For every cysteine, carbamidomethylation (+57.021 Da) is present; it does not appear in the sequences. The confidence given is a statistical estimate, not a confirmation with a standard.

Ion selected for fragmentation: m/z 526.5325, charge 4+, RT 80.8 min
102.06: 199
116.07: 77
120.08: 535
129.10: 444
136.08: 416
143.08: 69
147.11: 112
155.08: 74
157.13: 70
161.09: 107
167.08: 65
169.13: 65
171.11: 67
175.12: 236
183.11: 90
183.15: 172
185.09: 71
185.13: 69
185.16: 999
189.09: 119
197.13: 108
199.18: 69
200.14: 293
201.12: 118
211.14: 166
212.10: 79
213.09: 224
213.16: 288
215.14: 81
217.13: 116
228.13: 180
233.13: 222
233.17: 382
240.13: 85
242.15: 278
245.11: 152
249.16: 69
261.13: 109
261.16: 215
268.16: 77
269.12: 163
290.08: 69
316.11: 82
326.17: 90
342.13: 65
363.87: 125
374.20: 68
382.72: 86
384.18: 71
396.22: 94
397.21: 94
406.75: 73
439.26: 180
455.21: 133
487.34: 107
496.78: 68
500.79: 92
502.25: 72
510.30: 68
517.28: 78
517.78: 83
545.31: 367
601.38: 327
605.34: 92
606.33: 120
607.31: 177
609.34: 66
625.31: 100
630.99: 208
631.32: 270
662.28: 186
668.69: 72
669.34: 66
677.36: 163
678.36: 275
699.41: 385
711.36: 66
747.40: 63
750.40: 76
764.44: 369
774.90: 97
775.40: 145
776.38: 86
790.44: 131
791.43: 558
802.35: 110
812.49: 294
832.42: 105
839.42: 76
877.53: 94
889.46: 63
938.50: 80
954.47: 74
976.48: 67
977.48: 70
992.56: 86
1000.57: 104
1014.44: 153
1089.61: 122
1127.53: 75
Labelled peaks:
175.12 y1
487.34 y4
601.38 y5
764.44 y6
382.72 y6^2
877.53 y7
439.26 y7^2
992.56 y8
496.78 y8^2
1089.61 y9
545.31 y9^2
363.87 y9^3
774.90 y13^2
832.42 y14^2
630.99 y16^3
668.69 y17^3
213.16 b2
200.14 y3-NH3^2
185.16 a2
326.17 internal-PDI
342.13 internal-EPD
455.21 internal-EPDI
102.06 imm(E)
136.08 imm(Y)
631.32 y16^3 isotope
775.40 y13^2 isotope
Rank 1: VINLDKDSEPDIYNAIKR (0.99)
Mods: none | Formula: C92H151N25O31 | Calculated monoisotopic mass: 2102.1008 Da | Precursor mass error: +0.1 ppm | Explained intensity: 36% | Backbone bonds with an ion: 11 of 17 | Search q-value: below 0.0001 | Precursor neutral mass: 2102.101 Da | Order not fixed by the main ion series: N3-L4, K6-E9, A15-K17

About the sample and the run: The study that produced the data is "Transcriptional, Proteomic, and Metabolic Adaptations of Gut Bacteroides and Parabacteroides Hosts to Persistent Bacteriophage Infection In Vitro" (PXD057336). Digested with trypsin. Recorded with HCD fragmentation (instrument: Orbitrap Exploris 480).